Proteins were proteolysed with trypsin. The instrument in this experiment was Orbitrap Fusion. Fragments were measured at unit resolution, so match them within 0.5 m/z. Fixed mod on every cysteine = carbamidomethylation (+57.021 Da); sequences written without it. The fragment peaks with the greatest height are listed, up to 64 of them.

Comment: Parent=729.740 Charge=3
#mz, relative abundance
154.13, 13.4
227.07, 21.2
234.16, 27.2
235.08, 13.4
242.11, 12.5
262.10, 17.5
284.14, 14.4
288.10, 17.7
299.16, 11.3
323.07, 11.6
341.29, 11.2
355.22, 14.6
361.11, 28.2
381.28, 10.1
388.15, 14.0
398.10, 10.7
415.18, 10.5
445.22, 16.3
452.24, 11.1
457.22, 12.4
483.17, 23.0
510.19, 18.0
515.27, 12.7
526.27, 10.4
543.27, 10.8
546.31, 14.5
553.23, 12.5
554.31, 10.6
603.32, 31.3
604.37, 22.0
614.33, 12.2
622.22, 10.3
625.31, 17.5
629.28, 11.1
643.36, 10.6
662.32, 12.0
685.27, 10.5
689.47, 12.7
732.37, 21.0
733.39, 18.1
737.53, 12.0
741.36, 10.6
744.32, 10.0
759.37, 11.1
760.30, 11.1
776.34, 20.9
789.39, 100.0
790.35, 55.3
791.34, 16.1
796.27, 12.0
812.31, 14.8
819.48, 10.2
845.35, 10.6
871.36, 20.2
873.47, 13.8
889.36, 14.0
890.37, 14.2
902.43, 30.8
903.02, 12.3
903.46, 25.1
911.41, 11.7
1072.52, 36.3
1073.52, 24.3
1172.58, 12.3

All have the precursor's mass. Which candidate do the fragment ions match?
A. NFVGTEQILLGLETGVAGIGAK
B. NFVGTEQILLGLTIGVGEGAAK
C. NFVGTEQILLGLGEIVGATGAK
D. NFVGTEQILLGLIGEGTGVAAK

NFVGTEQILLGLIGEGTGVAAK, choice D.

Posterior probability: 99%
Peak annotations: 234.16 = a2 | 262.10 = b2 | 361.11 = b3 | 388.15 = y4 | 445.22 = y5 | 546.31 = y6 | 603.32 = y7 | 643.36 = b12²⁺ | 732.37 = y8 | 776.34 = b7 | 789.39 = y9 | 790.35 = y9 M+1 | 889.36 = b8 | 902.43 = y10 | 1072.52 = y12 | 1073.52 = y12 M+1 | 1172.58 = b11